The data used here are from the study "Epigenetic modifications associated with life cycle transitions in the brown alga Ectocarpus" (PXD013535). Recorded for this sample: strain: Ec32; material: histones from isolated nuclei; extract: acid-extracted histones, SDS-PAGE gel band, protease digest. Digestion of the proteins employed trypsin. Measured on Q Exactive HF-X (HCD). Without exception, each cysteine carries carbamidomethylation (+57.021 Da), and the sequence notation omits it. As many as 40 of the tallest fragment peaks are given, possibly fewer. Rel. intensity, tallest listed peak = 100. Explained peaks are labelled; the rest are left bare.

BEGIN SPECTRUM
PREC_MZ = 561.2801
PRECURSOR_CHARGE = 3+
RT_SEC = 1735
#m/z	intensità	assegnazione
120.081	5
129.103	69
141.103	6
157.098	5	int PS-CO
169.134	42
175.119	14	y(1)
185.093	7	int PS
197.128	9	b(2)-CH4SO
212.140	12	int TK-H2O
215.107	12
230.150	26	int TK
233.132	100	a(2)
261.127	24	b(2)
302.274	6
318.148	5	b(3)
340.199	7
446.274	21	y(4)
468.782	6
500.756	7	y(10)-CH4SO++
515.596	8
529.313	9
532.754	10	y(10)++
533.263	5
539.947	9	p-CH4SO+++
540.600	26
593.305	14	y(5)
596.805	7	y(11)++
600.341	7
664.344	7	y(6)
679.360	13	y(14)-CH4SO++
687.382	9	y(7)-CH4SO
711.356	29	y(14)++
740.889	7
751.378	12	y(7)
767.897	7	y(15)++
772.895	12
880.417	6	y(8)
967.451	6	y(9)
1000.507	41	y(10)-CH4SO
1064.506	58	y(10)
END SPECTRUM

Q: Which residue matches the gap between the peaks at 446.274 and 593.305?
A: Taking the difference yields 147.031, in agreement with methionine (M) with oxidation, residue mass 147.035.

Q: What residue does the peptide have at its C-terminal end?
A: R (arginine).

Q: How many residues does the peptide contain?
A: It has 16 residues.

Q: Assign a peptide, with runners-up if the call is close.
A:
1. M(ox)LGATKPSESAM(ox)GTIR: near certain

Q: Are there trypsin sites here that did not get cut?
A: Missed sites: 0.

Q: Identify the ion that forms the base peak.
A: m/z 233.132 is identified as a(2), representing the first 2 residues (ML), charge 1+, minus CO.

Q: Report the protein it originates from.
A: nucleoside-diphosphate kinase (Esi_0039_0135, D7G016), residues 81 to 96.

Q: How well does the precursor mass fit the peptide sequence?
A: The mass error is +0.6 ppm, as the calculated m/z is 561.2798.